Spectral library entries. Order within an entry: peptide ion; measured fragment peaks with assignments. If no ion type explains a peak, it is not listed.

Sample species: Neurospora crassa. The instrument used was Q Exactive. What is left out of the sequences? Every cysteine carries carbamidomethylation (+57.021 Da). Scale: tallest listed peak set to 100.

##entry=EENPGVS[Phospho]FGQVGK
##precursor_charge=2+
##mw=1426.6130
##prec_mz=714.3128
n          m/z (Th)   Height     ion
===========================================
1          101.0714   43         immonium Q
2          102.0556   53         a1
3          120.0811   41         immonium F
4          129.1026   100        y1-H2O
5          130.0867   31         y1-NH3
6          147.1129   52         y1
7          186.1241   27         y2-H2O
8          204.1349   99         y2
9          231.0974   44         a2
10         241.0822   66         b2-H2O
11         259.0936   59         b2
12         303.2022   49         y3
13         341.1468   45         internal ENP
14         355.1245   55         b3-H2O
15         479.2608   82         y10-H3PO4^2
16         488.2804   32         y5
17         635.3510   29         y6
18         704.3746   39         y7-H3PO4
19         860.4562   42         y9-H3PO4
20         957.5159   73         y10-H3PO4
Est. probability: 99%

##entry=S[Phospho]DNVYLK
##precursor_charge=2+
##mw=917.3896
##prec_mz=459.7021
n          m/z (Th)   Height     ion
===========================================
1          129.1026   37         y1-H2O
2          130.0866   25         y1-NH3
3          136.0760   100        immonium Y
4          147.1130   36         y1
5          185.0557   7          b2-H3PO4
6          260.1970   15         y2
7          299.0986   18         b3-H3PO4
8          398.1669   5          b4-H3PO4
9          423.2614   9          y3
10         522.3304   5          y4
Est. probability: 99%